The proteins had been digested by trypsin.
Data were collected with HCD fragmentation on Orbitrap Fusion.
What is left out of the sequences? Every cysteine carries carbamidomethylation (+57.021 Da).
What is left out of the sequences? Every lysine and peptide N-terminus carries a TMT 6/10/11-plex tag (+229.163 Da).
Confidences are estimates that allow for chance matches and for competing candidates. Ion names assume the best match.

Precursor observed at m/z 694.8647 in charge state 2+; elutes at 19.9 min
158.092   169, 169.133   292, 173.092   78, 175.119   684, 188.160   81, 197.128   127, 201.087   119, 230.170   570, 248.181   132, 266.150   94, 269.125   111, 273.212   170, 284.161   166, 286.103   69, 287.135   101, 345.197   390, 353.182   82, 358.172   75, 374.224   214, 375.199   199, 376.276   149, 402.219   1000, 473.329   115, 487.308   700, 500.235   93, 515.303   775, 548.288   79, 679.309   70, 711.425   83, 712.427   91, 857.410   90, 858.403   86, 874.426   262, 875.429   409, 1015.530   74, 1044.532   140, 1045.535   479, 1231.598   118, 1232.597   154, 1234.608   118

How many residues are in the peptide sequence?
11 residues long.

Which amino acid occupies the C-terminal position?
The residue is arginine (R).

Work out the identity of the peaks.
y1 = 175.119; y3 = 375.199; y8 = 874.426; y10 = 1044.532; b1 = 345.197; b2 = 402.219; b3 = 515.303; b5 = 711.425; y1-NH3 = 158.092; y2-NH3 = 287.135; y3-NH3 = 358.172; a2 = 374.224; a3 = 487.308; internal PV-CO = 169.133; internal EA-CO = 173.092; internal PV = 197.128; internal EA = 201.087; internal PVS-H2O = 266.150; internal PVS = 284.161; internal PVSSE = 500.235; whole tag = 230.170

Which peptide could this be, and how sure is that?
DGIPVSSEAER - 0.99

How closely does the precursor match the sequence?
The error is +0.2 ppm, given a calculated m/z of 694.8646.